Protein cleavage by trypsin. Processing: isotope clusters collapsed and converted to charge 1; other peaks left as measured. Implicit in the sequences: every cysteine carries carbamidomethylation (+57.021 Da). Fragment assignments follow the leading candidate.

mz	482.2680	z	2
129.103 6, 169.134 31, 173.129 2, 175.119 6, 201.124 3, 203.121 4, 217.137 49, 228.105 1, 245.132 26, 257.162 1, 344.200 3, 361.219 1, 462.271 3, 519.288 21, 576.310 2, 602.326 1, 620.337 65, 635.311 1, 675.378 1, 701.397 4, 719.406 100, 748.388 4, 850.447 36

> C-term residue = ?
R, arginine.

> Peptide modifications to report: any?
No, none to report.

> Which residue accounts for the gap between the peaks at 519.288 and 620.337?
Observed difference: 101.049. Matching residue: threonine (T). Residue mass: 101.048.

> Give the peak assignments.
{"175.119": "y1 +R", "361.219": "y3 +SV", "462.271": "y4 +T", "519.288": "y5 +G", "620.337": "y6 +T", "719.406": "y7 +V", "850.447": "y8 +M", "245.132": "b2 +IM", "344.200": "b3 +V", "257.162": "y2-NH3", "602.326": "y6-H2O", "701.397": "y7-H2O", "217.137": "a2", "173.129": "internal VT-CO", "201.124": "internal VT"}

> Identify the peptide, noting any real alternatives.
IMVTGTSVR 99%

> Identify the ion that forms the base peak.
m/z 719.406, ion y7, the last 7 residues (VTGTSVR), charge 1+.

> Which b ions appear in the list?
b2 and b3.

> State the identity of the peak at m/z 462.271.
m/z 462.271 is labelled y4, which refers to the last 4 residues (TSVR), charge 1+.

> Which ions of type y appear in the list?
y1, y3, y4, y5, y6, y7 and y8.